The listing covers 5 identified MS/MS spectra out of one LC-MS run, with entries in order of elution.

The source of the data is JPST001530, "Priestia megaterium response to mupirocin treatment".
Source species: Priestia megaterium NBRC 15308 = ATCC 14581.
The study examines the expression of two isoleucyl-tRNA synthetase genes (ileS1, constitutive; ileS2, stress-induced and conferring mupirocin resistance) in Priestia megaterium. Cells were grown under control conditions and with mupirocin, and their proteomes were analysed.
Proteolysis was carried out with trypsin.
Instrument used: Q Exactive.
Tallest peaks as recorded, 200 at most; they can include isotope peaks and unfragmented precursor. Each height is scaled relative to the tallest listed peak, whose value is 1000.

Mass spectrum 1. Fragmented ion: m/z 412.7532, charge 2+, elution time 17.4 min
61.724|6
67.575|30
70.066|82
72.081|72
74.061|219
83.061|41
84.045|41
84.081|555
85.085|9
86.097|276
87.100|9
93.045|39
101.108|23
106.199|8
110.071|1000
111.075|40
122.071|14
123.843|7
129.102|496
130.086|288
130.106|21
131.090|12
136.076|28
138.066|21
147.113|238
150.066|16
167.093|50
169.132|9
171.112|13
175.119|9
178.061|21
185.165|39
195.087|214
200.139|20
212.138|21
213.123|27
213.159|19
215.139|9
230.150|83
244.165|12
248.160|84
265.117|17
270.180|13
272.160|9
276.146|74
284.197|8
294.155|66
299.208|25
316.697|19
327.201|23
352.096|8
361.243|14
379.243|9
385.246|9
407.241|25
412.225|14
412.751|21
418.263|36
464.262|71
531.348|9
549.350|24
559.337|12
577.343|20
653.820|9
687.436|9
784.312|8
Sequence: HGVIGLTK
P(correct): 0.99
Matched peaks:
imm. V: 72.081
imm. T: 74.061
imm. K-NH3: 84.081
imm. K-NH3 M+1: 85.085
imm. L/I: 86.097
imm. L/I M+1: 87.100
imm. K: 101.108
imm. H: 110.071
imm. H M+1: 111.075
y1-H2O: 129.102
y1-NH3: 130.086
y1-H2O M+1: 130.106
y1-NH3 M+1: 131.090
y1: 147.113
a2: 167.093
IG internal: 171.112
VI-CO internal: 185.165
b2: 195.087
VI internal: 213.159
LT internal: 215.139
y2-H2O: 230.150
y2: 248.160
GVI internal: 270.180
GLT internal: 272.160
b3-H2O: 276.146
IGL internal: 284.197
b3: 294.155
GVIG internal: 327.201
y3: 361.243
a4: 379.243
IGLT internal: 385.246
b4: 407.241
prec^2: 412.751
y4: 418.263
b5: 464.262
y5: 531.348
a6: 549.350
b6-H2O: 559.337
b6: 577.343
y7: 687.436

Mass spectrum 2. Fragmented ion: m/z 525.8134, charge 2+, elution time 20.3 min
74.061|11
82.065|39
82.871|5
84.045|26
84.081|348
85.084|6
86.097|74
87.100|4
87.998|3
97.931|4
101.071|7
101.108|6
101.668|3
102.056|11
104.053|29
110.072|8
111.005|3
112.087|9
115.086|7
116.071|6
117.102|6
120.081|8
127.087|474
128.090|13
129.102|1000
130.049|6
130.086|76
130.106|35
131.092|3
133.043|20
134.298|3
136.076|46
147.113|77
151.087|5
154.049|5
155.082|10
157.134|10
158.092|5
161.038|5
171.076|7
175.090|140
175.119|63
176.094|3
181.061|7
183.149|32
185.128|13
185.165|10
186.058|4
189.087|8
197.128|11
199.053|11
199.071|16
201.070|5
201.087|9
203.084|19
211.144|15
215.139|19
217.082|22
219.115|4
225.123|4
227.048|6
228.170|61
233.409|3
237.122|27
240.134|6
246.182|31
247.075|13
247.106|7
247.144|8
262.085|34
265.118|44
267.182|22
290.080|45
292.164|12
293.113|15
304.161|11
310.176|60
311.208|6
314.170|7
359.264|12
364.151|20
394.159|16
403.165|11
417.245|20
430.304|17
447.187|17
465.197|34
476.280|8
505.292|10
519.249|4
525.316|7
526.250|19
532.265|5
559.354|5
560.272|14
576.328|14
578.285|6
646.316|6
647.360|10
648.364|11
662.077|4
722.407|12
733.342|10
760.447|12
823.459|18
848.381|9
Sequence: VKTYEAIVK
P(correct): 0.90
Matched peaks:
imm. T: 74.061
imm. E-H2O: 84.045
imm. K-NH3: 84.081
imm. K-NH3 M+1: 85.084
imm. L/I: 86.097
imm. L/I M+1: 87.100
imm. K: 101.108
imm. E: 102.056
y1-H2O: 129.102
y1-NH3: 130.086
y1-H2O M+1: 130.106
y1-NH3 M+1: 131.092
imm. Y: 136.076
y1: 147.113
b2-NH3: 211.144
b2: 228.170
y2: 246.182
b3-H2O: 311.208
y3: 359.264
y4: 430.304
y8^2: 476.280
y6: 722.407
y7: 823.459

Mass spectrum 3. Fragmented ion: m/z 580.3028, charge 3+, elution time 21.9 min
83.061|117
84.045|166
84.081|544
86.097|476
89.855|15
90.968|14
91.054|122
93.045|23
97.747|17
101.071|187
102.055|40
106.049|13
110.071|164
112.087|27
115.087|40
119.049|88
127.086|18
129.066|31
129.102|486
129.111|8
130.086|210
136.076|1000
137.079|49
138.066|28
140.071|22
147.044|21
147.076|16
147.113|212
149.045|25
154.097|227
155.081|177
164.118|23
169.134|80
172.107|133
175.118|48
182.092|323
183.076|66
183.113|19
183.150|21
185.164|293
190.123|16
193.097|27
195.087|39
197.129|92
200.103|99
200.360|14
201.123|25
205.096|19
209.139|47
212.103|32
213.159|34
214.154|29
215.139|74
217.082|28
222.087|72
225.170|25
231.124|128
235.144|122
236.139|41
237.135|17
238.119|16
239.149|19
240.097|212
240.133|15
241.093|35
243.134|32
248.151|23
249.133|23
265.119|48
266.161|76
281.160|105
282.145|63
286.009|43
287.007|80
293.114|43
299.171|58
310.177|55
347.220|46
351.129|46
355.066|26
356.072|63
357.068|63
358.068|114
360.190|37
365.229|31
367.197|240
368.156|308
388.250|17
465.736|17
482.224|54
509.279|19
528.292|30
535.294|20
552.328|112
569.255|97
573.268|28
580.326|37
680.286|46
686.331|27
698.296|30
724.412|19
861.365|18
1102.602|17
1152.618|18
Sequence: KHVPVYVTEDMVGHK
P(correct): 0.90
Matched peaks:
imm. E-H2O: 84.045
imm. K-NH3: 84.081
imm. E: 102.055
imm. H: 110.071
y1-H2O: 129.102
y1-NH3: 130.086
imm. Y: 136.076
imm. Y M+1: 137.079
y1: 147.113
b2-H2O: 248.151
b2-NH3: 249.133
b2: 266.161
b3-H2O: 347.220
PVY internal: 360.190
b3: 365.229
y6: 686.331
b6: 724.412

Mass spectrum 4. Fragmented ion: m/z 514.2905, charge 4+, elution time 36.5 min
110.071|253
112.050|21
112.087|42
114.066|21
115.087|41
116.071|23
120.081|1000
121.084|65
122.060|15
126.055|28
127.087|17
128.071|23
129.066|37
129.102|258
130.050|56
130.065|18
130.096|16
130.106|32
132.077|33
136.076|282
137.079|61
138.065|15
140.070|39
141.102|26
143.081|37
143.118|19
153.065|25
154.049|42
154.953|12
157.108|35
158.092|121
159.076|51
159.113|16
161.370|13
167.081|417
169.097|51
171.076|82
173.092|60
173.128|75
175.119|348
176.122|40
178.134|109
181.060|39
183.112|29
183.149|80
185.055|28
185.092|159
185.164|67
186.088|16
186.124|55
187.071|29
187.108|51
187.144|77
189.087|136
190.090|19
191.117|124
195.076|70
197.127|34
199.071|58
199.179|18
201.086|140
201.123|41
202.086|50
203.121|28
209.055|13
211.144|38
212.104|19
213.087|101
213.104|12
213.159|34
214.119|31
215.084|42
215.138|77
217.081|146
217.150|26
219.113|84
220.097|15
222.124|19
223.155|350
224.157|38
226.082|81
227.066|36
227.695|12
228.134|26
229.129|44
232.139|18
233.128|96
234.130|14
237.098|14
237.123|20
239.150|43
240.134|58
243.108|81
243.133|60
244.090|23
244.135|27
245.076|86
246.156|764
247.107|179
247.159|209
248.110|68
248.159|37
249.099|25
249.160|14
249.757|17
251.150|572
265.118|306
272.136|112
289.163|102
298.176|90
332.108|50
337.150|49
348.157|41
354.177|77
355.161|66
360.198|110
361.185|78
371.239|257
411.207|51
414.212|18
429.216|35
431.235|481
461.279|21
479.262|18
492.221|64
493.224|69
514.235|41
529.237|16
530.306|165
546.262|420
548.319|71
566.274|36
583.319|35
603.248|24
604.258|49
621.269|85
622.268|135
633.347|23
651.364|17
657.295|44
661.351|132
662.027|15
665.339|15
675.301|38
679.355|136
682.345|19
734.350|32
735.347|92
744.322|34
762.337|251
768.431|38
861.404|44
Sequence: LVEHPAVAEAGVIGKPDPVR
P(correct): 0.90
Matched peaks:
imm. H: 110.071
imm. R-NH3: 112.087
y1-H2O: 157.108
y1-NH3: 158.092
y1: 175.119
y1 M+1: 176.122
a2: 185.164
y3^2: 186.124
b2: 213.159
b4^2: 240.134
y3: 371.239
b4: 479.262
y5: 583.319
y7: 768.431
Another precursor seems to contribute: HIPISMVSEDAANR (3+), giving b2 251.150, y2 289.163, y3 360.198, y4 431.235, y5 546.262, b5 548.319, y6 675.301, b6 679.355, y7 762.337, y8 861.404

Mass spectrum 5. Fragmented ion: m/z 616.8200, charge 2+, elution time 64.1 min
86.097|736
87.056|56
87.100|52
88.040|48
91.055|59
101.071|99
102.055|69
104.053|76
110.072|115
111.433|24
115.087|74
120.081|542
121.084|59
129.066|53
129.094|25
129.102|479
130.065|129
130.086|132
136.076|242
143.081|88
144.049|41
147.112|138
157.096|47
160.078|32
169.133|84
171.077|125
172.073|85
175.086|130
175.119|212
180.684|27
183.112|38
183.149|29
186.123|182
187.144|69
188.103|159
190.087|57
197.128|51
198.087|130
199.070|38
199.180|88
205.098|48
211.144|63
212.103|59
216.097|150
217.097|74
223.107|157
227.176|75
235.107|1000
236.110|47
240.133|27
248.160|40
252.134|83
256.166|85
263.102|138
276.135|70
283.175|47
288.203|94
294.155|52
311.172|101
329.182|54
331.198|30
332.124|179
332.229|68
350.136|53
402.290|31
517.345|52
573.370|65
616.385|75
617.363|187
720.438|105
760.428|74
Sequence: DFSYFGALGKK
P(correct): 0.99
Matched peaks:
imm. L/I: 86.097
imm. L/I M+1: 87.100
a1: 88.040
GA-CO internal: 101.071
imm. F: 120.081
imm. F M+1: 121.084
GA internal: 129.066
y1-H2O: 129.102
y1-NH3: 130.086
imm. Y: 136.076
y1: 147.112
GK internal: 186.123
FG internal: 205.098
a2: 235.107
a2 M+1: 236.110
b2: 263.102
FGA internal: 276.135
b3-H2O: 332.124
y3: 332.229
b3: 350.136
y6: 573.370
y7: 720.438